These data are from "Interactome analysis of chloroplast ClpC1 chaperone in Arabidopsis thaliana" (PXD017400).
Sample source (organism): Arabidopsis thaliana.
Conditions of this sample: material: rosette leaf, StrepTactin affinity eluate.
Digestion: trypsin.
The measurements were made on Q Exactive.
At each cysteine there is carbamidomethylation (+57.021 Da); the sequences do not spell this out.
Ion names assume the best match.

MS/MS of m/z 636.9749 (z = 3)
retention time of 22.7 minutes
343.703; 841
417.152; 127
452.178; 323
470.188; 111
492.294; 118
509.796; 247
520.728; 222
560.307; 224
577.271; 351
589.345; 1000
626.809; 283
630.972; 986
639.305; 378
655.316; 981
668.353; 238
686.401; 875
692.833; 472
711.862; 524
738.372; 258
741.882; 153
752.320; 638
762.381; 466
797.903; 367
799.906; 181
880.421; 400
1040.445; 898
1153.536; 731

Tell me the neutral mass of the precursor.
1907.903 Da, calculated as (m/z − 1.00728) × 3.

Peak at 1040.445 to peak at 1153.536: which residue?
The residue mass of leucine or isoleucine (L/I) is 113.084, which matches the gap of 113.091.

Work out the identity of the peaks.
752.320 → y6
880.421 → y7
1040.445 → y8
520.728 → y8^2+
1153.536 → y9
577.271 → y9^2+
626.809 → y10^2+
655.316 → y11^2+
711.862 → y12^2+
762.381 → y13^2+
797.903 → y14^2+
470.188 → b5-17
639.305 → b7-18
738.372 → b8-18
692.833 → b13-17^2+
630.972 → precursor-18^3+

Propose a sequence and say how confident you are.
QGEATLGVICKDEFGER
Estimated confidence: confident, 99%
Next best: none

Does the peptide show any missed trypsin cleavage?
After K11; 1 in total.